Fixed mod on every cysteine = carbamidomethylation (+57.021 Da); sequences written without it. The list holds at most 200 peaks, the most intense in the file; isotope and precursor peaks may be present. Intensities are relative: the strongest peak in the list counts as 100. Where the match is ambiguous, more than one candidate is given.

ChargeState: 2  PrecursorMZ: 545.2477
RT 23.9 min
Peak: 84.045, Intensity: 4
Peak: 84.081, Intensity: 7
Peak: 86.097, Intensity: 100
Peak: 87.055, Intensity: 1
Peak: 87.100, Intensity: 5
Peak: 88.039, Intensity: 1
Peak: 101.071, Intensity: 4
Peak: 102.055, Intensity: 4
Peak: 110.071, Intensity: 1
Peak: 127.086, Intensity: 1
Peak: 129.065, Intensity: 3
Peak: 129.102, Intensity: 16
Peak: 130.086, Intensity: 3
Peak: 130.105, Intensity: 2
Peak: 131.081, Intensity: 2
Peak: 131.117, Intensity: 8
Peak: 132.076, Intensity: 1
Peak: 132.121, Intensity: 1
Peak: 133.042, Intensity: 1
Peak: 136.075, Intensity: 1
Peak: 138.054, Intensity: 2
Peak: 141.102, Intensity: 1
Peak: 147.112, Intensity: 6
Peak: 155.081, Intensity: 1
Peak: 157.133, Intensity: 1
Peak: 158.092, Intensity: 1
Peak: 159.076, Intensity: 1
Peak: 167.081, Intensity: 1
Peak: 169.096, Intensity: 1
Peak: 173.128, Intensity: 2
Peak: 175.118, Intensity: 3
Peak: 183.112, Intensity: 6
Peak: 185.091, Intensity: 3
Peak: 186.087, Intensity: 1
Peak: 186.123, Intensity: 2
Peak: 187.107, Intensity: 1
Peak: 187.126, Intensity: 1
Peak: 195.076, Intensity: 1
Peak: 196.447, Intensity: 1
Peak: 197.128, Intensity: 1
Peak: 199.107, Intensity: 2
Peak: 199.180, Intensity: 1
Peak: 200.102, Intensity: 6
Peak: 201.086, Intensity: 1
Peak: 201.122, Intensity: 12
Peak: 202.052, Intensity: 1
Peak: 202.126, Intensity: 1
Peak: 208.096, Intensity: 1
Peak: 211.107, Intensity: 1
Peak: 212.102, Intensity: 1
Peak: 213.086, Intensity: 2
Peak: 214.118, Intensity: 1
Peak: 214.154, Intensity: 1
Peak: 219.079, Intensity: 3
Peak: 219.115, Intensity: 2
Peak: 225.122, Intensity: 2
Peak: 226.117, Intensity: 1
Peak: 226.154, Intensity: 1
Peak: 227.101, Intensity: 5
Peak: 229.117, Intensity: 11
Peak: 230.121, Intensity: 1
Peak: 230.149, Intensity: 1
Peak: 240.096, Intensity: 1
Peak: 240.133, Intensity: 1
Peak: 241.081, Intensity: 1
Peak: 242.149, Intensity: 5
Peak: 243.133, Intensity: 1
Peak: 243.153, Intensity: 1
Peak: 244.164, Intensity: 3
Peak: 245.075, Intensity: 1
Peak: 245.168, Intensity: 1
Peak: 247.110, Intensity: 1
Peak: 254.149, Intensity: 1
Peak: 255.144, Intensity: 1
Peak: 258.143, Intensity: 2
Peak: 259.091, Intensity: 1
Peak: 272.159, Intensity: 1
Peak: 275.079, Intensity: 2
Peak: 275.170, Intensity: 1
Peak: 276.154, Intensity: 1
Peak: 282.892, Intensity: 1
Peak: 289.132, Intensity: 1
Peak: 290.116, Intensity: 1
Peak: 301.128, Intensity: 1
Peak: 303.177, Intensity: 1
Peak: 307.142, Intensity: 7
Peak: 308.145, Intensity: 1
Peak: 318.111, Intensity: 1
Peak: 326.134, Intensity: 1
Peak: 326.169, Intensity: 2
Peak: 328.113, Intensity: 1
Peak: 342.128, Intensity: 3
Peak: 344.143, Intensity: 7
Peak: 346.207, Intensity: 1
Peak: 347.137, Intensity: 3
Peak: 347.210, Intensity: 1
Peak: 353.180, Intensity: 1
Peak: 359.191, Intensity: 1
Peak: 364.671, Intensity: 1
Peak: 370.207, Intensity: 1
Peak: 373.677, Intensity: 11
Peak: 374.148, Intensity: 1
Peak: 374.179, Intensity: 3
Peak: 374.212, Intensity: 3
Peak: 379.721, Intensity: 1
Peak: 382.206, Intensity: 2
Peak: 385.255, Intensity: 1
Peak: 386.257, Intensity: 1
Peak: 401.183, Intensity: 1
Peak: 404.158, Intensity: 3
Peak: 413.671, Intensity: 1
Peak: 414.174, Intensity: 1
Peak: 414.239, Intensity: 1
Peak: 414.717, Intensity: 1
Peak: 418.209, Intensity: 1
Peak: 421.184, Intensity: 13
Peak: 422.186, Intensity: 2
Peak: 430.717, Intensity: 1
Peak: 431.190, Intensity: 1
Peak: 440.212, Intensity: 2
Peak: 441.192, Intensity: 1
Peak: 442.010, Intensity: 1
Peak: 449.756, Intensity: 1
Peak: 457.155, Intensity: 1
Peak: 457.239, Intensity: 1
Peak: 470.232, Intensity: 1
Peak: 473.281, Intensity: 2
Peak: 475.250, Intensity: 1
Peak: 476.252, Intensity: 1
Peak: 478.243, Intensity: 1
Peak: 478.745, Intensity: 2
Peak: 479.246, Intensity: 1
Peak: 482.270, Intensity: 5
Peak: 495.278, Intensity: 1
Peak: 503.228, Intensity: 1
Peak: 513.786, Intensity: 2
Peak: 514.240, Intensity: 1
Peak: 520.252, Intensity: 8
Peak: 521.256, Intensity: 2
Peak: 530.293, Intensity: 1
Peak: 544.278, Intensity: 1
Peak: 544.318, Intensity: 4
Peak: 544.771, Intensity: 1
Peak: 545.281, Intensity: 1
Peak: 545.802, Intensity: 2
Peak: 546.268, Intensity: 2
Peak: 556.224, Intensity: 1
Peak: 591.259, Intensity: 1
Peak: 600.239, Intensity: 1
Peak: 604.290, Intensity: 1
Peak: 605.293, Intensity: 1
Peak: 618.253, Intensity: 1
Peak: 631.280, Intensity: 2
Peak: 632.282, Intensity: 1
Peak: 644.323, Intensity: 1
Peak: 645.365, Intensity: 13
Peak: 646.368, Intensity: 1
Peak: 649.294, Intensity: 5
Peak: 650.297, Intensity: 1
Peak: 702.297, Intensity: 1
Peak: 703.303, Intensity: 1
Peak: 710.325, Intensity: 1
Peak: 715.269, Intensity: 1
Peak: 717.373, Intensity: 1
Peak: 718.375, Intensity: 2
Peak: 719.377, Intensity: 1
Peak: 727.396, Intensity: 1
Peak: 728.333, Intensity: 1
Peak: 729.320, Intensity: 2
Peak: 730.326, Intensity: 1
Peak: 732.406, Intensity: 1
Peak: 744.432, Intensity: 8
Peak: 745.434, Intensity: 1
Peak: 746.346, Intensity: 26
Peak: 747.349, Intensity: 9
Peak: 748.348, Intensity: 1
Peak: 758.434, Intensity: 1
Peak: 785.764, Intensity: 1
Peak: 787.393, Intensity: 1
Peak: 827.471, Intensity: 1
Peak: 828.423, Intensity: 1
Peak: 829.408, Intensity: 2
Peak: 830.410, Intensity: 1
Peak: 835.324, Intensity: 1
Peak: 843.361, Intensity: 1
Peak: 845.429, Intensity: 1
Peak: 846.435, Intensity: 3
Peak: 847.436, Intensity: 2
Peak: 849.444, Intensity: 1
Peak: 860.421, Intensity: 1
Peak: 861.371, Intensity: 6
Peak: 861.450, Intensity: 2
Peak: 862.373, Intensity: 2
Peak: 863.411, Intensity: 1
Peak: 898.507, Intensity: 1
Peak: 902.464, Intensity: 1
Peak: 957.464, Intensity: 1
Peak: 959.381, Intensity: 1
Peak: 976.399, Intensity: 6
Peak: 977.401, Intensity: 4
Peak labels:
86.097 immonium L/I
746.346 y6
129.102 y1-H2O
421.184 y3
201.122 a2
229.117 b2
373.677 y6²⁺
747.349 y6+i
520.252 y4
307.142 y2
84.081 immonium K-NH3
344.143 b3
976.399 y8
861.371 y7
147.112 y1
649.294 y5
87.100 immonium L/I+i
227.101 int. PE
84.045 immonium E-H2O
102.055 immonium E
977.401 y8+i
404.158 y3-NH3
130.086 y1-NH3
374.179 y6²⁺+i
342.128 int. DPE
185.091 int. DP-CO
326.169 int. PEV
862.373 y7+i
422.186 y3+i
440.212 int. PEVN
213.086 int. DP
199.107 int. PE-CO
275.079 int. NC
729.320 y6-NH3
521.256 y4+i
130.105 y1-H2O+i
631.280 y5-H2O
186.123 int. VN-CO
600.239 int. PEVNC
88.039 immonium D
441.192 b4
650.297 y5+i
748.348 y6+2i
230.121 b2+i
202.126 a2+i
503.228 y4-NH3
457.155 int. DDPE
87.055 immonium N
728.333 y6-H2O
326.134 b3-H2O
730.326 y6-NH3+i
289.132 y2-H2O
431.190 y7²⁺
328.113 int. DDP
290.116 y2-NH3
214.118 int. VN
211.107 b2-H2O
133.042 immonium C(cam)
843.361 y7-H2O
374.148 int. VNC
364.671 y6-H2O²⁺
959.381 y8-NH3
632.282 y5-H2O+i
308.145 y2+i
Assignment: IDDPEVNCK
P(correct): 99%
Also possible: nothing close
Molecular formula: C44H72N12O18S
Calculated mass: 1088.4808 Da
Intensity explained: 63%
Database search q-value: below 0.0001
Source protein: Serpin B6 (LOC115569722, A0A671Z2S3)
Protein positions: 273-281
Taxon: Sparus aurata
Observed mass: 1088.481 Da

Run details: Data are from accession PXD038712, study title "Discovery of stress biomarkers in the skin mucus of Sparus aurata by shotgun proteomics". The biological material was derived from Sparus aurata. enzyme=trypsin. Mass spectrometer used: Q Exactive.